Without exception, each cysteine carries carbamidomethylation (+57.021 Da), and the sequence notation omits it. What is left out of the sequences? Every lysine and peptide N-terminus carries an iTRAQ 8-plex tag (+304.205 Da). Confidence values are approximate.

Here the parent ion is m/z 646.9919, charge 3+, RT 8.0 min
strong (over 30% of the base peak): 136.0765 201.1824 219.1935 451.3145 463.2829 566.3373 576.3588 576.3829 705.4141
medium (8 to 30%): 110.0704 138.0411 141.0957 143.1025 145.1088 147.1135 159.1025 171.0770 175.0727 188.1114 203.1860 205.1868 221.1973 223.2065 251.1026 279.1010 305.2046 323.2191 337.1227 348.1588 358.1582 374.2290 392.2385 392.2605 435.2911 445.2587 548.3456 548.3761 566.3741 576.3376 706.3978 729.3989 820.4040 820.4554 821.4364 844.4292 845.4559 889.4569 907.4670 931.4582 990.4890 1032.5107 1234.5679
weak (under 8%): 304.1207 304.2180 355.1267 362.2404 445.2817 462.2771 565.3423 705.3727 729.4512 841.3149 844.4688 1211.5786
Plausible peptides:
* SAIEN(deam)STSDYDK	0.95
Chemical formula: C68[13C]14H131N19[15N]2O32 | Theoretical neutral mass: 1937.9679 Da | Cleavages seen: 10 of 11 | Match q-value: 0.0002
Fragment matches: 463.2829 b2 | 451.3145 y1 | 566.3373 y2 | 136.0765 imm. Y | 705.4141 b4 | 576.3588 b3 | 392.2385 b1 | 907.4670 b6 | 435.2911 a2 | 889.4569 b6-H2O | 548.3761 a3 | 729.3989 y3 | 931.4582 y5 | 844.4292 y4 | 1032.5107 y6 | 1234.5679 y8 | 358.1582 IEN(deam) internal | 990.4890 b7-H2O

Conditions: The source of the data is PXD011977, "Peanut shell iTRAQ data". The analysed material came from Arachis hypogaea. Conditions of this sample: run type: fraction series; material: shell; extract: high-pH reversed-phase peptide fraction; itraq channels: mixed treatment conditions. Protease: trypsin. Instrument | TripleTOF 5600.